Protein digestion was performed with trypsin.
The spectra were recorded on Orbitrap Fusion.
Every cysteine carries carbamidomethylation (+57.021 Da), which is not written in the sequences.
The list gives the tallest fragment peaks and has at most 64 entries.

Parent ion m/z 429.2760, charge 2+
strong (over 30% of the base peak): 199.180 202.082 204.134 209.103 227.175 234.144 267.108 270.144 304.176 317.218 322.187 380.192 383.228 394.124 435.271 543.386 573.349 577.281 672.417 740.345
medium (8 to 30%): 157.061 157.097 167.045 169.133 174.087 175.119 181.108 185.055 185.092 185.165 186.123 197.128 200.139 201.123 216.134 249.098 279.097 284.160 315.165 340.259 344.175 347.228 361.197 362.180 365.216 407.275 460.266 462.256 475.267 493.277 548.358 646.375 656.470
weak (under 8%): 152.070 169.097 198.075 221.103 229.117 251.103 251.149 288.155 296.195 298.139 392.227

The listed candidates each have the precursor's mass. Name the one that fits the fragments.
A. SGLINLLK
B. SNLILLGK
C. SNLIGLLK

Answer: B, SNLILLGK. How many b and y ions match? 0 for A, 6 for B and 4 for C.

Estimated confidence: probable, 95%
Ions assigned: {"174.09": "a2", "185.06": "b2-17", "186.12": "y2-18", "202.08": "b2", "204.13": "y2", "298.14": "b3-17", "315.17": "b3", "317.22": "y3", "340.26": "int. LIL", "543.39": "y5", "656.47": "y6"}
Likely co-fragmented peptide: HALIIYDDLSK (3+), giving b2 209.10, y2 234.14, b3 322.19, y3 347.23, b4 435.27, y4 462.26, b5 548.36, y5 577.28, y6 740.35